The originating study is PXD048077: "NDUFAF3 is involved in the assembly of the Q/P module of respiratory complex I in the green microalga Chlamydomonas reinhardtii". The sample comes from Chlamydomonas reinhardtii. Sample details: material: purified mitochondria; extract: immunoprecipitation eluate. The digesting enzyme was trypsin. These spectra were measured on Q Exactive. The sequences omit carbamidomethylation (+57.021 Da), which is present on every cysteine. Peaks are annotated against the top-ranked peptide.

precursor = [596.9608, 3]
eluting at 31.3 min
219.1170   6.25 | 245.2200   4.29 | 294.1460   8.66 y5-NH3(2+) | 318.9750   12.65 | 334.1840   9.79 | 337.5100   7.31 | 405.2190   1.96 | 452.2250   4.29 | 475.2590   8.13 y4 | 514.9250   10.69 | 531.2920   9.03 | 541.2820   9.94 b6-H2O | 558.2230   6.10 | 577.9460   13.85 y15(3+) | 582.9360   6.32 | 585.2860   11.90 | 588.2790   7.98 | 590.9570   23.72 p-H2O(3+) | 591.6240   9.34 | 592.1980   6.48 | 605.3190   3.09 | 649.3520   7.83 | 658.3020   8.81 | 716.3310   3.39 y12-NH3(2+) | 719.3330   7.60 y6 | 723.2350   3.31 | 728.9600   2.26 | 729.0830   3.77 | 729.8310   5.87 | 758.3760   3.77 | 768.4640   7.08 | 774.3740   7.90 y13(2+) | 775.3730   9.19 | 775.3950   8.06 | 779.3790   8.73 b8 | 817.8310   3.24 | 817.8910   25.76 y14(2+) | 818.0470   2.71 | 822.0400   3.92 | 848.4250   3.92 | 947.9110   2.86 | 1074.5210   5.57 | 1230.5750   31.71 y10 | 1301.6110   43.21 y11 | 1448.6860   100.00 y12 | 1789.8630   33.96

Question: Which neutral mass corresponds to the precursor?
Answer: First m/z − 1.00728, then × 3: 1787.861 Da.

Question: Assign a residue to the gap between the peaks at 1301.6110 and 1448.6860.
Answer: The residue mass of phenylalanine (F) is 147.0684, which matches the gap of 147.0750.

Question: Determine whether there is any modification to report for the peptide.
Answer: No reportable modification.

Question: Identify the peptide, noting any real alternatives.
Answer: GPSVFAGYYKDEAQTR (almost certain, 99%)